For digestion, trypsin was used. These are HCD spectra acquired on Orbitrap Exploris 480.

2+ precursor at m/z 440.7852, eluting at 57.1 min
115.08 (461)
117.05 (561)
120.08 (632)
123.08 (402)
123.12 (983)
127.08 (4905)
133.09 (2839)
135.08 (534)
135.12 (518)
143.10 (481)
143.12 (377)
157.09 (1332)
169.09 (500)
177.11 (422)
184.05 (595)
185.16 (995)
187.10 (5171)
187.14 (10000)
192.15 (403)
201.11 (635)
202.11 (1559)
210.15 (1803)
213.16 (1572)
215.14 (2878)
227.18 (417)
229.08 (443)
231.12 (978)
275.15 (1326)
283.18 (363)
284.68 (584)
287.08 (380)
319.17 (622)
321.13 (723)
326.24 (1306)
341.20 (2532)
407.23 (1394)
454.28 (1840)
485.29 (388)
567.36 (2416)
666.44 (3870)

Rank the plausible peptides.
- TLVLLMGK(+6.02) [secure]

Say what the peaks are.
a2: 187.14
y6: 666.44
b2: 215.14
y3: 341.20
y5: 567.36
y4: 454.28
y2: 210.15
int LV: 213.16
int LVL: 326.24
int LV-CO: 185.16
y1-H2O: 135.12
int LL: 227.18
y2-H2O: 192.15

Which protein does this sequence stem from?
Profilin-1 (Pfn1, P62962), residues 109 to 116.

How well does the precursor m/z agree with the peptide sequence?
The expected m/z is 440.7852, making the error 0.0 ppm.